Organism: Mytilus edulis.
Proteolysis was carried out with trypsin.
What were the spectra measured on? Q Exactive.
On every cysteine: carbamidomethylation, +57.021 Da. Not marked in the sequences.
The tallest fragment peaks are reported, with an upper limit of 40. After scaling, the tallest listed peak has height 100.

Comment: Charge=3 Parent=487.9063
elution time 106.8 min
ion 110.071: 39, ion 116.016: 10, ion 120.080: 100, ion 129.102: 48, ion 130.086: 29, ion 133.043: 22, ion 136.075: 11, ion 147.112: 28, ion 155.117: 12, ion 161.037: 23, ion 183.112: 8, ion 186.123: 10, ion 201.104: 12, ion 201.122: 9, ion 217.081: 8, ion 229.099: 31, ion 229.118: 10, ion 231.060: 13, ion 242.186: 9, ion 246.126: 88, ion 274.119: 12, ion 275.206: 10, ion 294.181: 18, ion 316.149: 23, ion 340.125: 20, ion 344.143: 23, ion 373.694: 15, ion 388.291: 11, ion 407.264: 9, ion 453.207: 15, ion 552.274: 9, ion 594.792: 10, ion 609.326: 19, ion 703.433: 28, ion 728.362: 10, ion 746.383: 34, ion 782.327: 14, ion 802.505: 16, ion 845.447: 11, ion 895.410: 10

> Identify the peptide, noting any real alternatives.
1) CIDDLVHSDLFK (near certain)

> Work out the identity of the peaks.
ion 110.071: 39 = immonium H, ion 116.016: 10 = unassigned, ion 120.080: 100 = immonium F, ion 129.102: 48 = y1-H2O+, ion 130.086: 29 = y1-NH3+, ion 133.043: 22 = a1+, ion 136.075: 11 = unassigned, ion 147.112: 28 = y1+, ion 155.117: 12 = unassigned, ion 161.037: 23 = unassigned, ion 183.112: 8 = unassigned, ion 186.123: 10 = unassigned, ion 201.104: 12 = unassigned, ion 201.122: 9 = internal ID-CO, ion 217.081: 8 = unassigned, ion 229.099: 31 = unassigned, ion 229.118: 10 = internal ID, ion 231.060: 13 = internal DD, ion 242.186: 9 = unassigned, ion 246.126: 88 = a2+, ion 274.119: 12 = b2+, ion 275.206: 10 = unassigned, ion 294.181: 18 = y2+, ion 316.149: 23 = internal SDL, ion 340.125: 20 = internal HSD, ion 344.143: 23 = internal IDD, ion 373.694: 15 = y6++, ion 388.291: 11 = unassigned, ion 407.264: 9 = y3+, ion 453.207: 15 = internal HSDL, ion 552.274: 9 = unassigned, ion 594.792: 10 = y10++, ion 609.326: 19 = y5+, ion 703.433: 28 = unassigned, ion 728.362: 10 = y6-H2O+, ion 746.383: 34 = y6+, ion 782.327: 14 = unassigned, ion 802.505: 16 = unassigned, ion 845.447: 11 = y7+, ion 895.410: 10 = unassigned

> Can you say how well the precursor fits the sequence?
With a calculated m/z of 487.9063, the error comes to +0.1 ppm.

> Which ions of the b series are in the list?
b2.

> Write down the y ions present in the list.
y1, y2, y3, y5, y6, y7 and y10.